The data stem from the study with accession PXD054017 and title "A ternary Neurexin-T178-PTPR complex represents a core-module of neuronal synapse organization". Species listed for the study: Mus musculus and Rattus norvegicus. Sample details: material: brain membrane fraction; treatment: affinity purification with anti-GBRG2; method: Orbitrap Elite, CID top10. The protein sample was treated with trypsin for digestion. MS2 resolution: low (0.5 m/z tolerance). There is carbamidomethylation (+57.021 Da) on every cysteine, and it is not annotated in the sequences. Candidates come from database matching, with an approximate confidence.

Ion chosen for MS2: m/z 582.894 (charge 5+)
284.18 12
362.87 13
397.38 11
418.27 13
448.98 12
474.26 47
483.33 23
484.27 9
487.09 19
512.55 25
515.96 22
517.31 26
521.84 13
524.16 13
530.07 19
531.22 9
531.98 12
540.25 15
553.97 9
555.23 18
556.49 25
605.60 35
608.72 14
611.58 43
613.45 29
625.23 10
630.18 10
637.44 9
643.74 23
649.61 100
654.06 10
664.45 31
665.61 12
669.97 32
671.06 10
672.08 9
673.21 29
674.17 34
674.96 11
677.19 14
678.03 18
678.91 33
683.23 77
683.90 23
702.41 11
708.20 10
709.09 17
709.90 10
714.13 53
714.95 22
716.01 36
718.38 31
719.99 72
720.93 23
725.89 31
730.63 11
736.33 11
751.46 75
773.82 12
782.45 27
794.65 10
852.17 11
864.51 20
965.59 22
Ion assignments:
625.23: y5
556.49: y10++
794.65: y14++
852.17: y15++ +D
611.58: y16+++ +E
649.61: y17+++ +N
683.23: y18+++ +T
725.89: y19+++ +Q
736.33: b6
864.51: b7 +Q
965.59: b8 +T
483.33: b8++
540.25: b9++ +N
Assignment: AKFNFQQTNEDELSFSKGDVIHVTR (confidence 99%)
Molecular formula: C128H196N36O42 | Theoretical neutral mass: 2909.4308 Da | Bonds covered: 8 of 24 | Neutral mass: 2909.434 Da | Order taken from the database: A1-Q6, E12-F15, S16-V20, I21-R25